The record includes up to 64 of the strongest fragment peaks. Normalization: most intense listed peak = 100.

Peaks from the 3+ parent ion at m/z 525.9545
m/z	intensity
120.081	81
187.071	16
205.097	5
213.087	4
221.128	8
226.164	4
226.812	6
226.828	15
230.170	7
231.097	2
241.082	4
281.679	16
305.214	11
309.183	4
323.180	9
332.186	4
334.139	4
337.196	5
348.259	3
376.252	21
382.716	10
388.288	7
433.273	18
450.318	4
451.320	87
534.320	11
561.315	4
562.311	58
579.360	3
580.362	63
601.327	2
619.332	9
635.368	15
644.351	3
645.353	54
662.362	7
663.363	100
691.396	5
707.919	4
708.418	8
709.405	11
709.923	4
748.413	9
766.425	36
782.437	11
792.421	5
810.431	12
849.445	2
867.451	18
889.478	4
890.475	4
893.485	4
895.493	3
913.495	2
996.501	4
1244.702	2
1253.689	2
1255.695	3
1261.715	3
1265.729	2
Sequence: (+304.21)-AGETFGEEK(+304.21) (confident, 99%)
Modifications: a TMTpro tag on the N-terminus and a TMTpro tag on K9
Monoisotopic mass: 1574.8437 Da
Precursor mass error: -1.3 ppm
Bond coverage: 8 of 8
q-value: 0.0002
Observed mass: 1574.842 Da
Stretches of unproven order: none
Peak identities:
663.363: b4
451.320: y1
120.081: F immonium
580.362: y2
562.311: b3
645.353: b4-H2O
766.425: y4
376.252: b1
433.273: b2
867.451: b6
281.679: y2-H2O^2
187.071: internal-GE
635.368: a4
810.431: b5
709.405: y3
534.320: a3
305.214: intact tag
782.437: a5
748.413: y4-H2O
205.097: internal-FG
792.421: b5-H2O
691.396: y3-H2O
226.164: y1^2
213.087: internal-ET-H2O
996.501: b7
334.139: internal-FGE
348.259: a1
895.493: y5-H2O
913.495: y5
231.097: internal-ET
849.445: b6-H2O

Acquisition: The protease used was trypsin. The measurements were made on Orbitrap Fusion Lumos.